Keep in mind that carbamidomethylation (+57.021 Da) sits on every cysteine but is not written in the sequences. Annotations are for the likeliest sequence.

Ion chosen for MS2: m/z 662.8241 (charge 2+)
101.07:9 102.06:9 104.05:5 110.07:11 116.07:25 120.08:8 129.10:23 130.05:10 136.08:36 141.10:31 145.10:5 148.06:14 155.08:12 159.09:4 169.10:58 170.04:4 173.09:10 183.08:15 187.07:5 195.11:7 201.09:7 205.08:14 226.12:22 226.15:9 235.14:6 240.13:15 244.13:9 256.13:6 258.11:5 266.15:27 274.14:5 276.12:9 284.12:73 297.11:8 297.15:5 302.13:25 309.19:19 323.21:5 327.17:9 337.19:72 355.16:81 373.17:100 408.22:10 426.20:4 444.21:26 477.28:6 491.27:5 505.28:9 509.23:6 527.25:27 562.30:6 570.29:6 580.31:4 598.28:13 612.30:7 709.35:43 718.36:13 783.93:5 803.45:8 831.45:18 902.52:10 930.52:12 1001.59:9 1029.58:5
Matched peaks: 148.06 is y1 +E, 205.08 is y2 +G, 276.12 is y3 +A, 612.30 is y7, 709.35 is y8 +P, 130.05 is b1 +[Acetyl]-S, 201.09 is b2 +A, 302.13 is b3 +T, 373.17 is b4 +A, 444.21 is b5 +A, 187.07 is y2-H2O, 258.11 is y3-H2O, 183.08 is b2-H2O, 284.12 is b3-H2O, 355.16 is b4-H2O, 426.20 is b5-H2O, 527.25 is b6-H2O, 598.28 is b7-H2O, 102.06 is a1, 173.09 is a2, 274.14 is a3, 141.10 is AP-CO internal, 169.10 is AP internal, 195.11 is PP internal, 226.12 is PAG internal, 240.13 is PAA internal, 244.13 is ATA internal, 266.15 is APP internal, 297.15 is APAG internal, 337.19 is APPA internal, 408.22 is PAAPA internal, 505.28 is PPAAPA internal
Hits:
#1 [Acetyl]-SATAATAPPAAPAGE - leaning, 80%
#2 [Acetyl]-SATAATAPPAPAAGE - doubtful, 15%
The order of two neighbouring residues is in doubt.
Neutral mass: 1323.634 Da

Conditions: Origin (species): Homo sapiens. The spectra were recorded with HCD fragmentation.